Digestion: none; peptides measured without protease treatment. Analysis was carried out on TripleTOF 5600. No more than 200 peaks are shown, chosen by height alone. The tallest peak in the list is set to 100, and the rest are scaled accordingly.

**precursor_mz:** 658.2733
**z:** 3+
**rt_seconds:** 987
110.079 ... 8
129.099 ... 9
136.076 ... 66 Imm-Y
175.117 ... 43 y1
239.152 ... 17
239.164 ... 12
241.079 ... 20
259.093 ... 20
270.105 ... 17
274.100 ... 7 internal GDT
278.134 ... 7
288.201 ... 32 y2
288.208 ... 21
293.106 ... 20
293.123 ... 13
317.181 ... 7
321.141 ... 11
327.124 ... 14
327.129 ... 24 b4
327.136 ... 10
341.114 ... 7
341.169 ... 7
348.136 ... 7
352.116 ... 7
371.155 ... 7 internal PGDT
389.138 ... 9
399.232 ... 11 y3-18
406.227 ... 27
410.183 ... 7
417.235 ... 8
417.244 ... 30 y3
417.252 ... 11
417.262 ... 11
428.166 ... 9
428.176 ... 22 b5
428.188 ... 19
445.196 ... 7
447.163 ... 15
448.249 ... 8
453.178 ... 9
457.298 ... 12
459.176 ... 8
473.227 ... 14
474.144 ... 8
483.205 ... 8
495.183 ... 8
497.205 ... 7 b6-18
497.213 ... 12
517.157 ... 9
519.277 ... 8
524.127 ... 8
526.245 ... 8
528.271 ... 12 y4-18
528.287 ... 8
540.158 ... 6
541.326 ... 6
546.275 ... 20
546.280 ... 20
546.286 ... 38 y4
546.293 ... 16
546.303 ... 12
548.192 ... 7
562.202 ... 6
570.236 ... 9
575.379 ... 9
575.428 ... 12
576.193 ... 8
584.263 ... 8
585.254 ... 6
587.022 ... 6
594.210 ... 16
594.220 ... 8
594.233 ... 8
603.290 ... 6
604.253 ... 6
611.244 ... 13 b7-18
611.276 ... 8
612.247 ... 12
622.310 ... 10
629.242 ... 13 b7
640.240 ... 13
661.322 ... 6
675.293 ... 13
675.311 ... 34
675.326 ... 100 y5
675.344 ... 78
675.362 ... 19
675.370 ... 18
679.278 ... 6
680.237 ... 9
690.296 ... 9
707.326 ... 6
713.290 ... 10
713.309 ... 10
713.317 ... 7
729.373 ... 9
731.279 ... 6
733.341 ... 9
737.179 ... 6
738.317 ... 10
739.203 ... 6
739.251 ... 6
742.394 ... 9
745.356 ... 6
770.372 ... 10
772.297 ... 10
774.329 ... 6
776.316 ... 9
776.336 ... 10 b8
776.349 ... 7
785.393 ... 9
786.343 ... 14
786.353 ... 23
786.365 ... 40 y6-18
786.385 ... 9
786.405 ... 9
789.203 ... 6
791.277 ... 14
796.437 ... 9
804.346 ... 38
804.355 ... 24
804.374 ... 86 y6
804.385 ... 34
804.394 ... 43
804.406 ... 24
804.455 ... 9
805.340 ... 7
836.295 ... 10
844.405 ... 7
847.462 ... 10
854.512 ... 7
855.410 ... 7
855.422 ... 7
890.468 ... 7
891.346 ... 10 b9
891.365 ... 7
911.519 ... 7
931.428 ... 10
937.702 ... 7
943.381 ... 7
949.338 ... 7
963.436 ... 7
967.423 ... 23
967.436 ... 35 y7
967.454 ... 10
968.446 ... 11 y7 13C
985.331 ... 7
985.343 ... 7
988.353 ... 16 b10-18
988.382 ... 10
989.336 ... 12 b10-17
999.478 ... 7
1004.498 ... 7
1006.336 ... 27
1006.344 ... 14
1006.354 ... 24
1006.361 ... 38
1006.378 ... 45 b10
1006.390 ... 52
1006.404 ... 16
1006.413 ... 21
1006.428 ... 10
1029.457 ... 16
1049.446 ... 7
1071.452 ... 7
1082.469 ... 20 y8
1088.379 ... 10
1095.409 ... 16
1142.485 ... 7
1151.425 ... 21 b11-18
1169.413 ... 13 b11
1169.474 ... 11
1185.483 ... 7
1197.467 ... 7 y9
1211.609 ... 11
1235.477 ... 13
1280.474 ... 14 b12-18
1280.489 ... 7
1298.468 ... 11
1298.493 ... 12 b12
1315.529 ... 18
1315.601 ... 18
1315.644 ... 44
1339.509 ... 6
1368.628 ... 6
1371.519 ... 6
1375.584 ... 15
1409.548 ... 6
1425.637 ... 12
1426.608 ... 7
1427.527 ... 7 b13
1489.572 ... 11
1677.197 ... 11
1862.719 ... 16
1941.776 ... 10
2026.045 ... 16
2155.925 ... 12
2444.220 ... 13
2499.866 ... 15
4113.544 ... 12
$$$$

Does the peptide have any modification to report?
No modification to report.

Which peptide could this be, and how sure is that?
GPGDTSNFDDYEEEEIR
Posterior probability: 99%
Could also be: n/a